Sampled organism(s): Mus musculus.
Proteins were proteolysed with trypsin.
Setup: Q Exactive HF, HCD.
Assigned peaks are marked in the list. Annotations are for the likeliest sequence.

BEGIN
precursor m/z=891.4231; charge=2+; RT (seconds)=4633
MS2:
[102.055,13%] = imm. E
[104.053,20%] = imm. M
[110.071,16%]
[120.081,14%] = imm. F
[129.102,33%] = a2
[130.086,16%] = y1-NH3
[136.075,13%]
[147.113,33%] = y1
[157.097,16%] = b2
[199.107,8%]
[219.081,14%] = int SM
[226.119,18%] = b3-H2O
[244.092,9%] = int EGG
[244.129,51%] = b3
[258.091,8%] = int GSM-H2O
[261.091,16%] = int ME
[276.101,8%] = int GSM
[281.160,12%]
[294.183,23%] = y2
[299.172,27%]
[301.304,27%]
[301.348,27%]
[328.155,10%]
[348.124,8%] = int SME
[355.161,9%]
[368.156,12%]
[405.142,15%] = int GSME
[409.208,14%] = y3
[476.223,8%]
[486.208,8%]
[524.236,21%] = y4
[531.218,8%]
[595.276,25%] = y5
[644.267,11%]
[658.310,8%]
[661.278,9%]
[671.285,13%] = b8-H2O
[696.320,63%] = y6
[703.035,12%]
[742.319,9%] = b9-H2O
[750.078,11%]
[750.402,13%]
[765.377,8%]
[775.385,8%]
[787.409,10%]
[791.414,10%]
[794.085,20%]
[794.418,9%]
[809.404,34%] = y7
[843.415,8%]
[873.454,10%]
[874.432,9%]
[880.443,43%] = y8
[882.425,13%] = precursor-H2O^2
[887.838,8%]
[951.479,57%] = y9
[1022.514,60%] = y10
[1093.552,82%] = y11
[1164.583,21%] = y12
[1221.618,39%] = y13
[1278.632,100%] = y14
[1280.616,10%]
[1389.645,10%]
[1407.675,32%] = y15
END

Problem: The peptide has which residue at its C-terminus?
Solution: Lysine [K].

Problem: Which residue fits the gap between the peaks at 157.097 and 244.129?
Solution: Difference 87.032, in line with serine (S) (residue mass 87.032).

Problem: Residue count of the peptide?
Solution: It contains 19 residues.

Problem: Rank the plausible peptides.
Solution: VGSMEGGAAAAALTADDFK (confident)

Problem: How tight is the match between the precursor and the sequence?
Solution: The error is +0.8 ppm, given a calculated m/z of 891.4224.

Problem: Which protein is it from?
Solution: YLP motif-containing protein 1 (Ylpm1, D3YWX2), residues 961 to 979.

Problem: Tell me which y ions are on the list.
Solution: y1, y2, y3, y4, y5, y6, y7, y8, y9, y10, y11, y12, y13, y14 and y15.